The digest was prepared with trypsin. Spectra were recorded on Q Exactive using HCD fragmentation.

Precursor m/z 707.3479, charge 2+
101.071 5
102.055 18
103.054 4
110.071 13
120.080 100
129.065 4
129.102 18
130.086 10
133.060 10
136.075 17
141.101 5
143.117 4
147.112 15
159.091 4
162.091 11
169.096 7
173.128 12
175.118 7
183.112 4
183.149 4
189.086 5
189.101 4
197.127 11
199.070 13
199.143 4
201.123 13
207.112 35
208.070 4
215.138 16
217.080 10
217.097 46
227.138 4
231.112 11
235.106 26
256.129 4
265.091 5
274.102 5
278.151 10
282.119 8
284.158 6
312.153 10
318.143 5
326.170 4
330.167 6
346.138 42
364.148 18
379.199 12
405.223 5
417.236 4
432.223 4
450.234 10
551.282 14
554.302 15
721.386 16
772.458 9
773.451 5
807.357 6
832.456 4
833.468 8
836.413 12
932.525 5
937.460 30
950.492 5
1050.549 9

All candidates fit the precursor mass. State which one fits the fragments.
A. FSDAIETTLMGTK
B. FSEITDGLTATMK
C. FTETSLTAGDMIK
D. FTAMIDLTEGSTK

Choice B (FSEITDGLTATMK). Ion matches (b and y): 2 for A, 11 for B, 1 for C and 1 for D.

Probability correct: 0.99
Fragment matches: 147.11 (y1); 278.15 (y2); 379.20 (y3); 450.23 (y4); 551.28 (y5); 721.39 (y7); 836.41 (y8); 937.46 (y9); 1050.55 (y10); 235.11 (b2); 364.15 (b3); 129.10 (y1-H2O); 130.09 (y1-NH3); 432.22 (y4-H2O); 217.10 (b2-H2O); 346.14 (b3-H2O); 207.11 (a2); 189.09 (internal-SE-CO); 197.13 (internal-IT-H2O); 199.07 (internal-SE-H2O); 215.14 (internal-IT); 217.08 (internal-SE); 274.10 (internal-TDG); 102.06 (imm(E)); 120.08 (imm(F))